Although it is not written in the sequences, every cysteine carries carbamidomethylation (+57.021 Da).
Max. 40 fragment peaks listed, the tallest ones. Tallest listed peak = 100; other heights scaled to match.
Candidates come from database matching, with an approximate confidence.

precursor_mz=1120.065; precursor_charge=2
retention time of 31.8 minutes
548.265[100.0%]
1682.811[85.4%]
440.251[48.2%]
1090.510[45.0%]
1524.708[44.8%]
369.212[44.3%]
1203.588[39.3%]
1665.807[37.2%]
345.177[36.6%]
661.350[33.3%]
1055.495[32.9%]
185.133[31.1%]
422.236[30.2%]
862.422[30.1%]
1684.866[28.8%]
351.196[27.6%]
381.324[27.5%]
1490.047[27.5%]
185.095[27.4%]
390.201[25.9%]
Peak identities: 390.20: y3 +ENK, 548.27: y5 +GT, 661.35: y6 +I, 862.42: y8 +SN, 1090.51: y10 +NN, 1203.59: y11 +I, 1524.71: y14 +SSF, 1682.81: y16 +GT, 369.21: b4-H2O, 440.25: b5-H2O, 345.18: VGTS internal
Possible sequences:
#1 AITTAVGTSSFINNSNIGTENK 0.90
PTMs: none; Matched intensity: 66%; Measured neutral mass: 2238.115 Da

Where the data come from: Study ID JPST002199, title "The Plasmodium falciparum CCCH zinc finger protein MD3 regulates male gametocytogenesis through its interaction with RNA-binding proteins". Sample conditions: organism: Plasmodium falciparum. Protein digestion was performed with trypsin. Fragmentation used: HCD.